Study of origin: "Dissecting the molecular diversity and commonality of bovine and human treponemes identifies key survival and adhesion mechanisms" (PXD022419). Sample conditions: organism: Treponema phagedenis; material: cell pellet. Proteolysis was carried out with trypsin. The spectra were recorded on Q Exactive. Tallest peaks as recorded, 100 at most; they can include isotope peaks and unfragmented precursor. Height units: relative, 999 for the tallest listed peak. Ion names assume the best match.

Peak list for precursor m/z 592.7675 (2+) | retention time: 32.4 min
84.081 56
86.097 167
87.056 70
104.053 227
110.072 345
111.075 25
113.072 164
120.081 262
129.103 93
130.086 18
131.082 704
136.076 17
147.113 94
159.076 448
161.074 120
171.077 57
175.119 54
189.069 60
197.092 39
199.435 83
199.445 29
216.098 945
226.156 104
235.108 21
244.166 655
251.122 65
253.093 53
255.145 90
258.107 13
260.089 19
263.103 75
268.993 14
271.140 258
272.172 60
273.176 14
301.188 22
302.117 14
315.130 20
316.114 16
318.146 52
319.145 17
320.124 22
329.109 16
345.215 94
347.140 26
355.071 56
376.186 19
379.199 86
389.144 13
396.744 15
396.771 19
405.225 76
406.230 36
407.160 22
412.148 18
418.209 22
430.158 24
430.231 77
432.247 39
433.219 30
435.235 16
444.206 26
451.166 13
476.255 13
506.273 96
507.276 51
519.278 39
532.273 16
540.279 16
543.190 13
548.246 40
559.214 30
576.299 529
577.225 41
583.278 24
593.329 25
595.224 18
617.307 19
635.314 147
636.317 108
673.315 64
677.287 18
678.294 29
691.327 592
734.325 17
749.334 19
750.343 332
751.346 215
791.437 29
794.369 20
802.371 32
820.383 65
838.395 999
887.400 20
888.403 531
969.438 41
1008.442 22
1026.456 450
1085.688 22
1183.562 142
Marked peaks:
mz,ion
84.081,imm(K-NH3)
104.053,imm(M)
120.081,imm(F)
129.103,y1-H2O
130.086,y1-NH3
131.082,a2
147.113,y1
159.076,b2
161.074,int GM-CO
189.069,int GM
216.098,b3
226.156,y2-H2O
235.108,int FD-CO
244.166,y2
260.089,int DGS
263.103,int FD
319.145,a4
320.124,int FDG
345.215,y3
347.140,b4
407.160,int FDGS
432.247,y4
451.166,int GMFD
519.278,y5
576.299,y6
673.315,y7-H2O
691.327,y7
820.383,y8-H2O
838.395,y8
969.438,y9
1008.442,y10-H2O
1026.456,y10
Top candidate: SAGMFDGSSTPK [almost certain, 99%]
Modifications: none | Chemical formula: C49H77N13O19S | Order taken from the database: S1-A2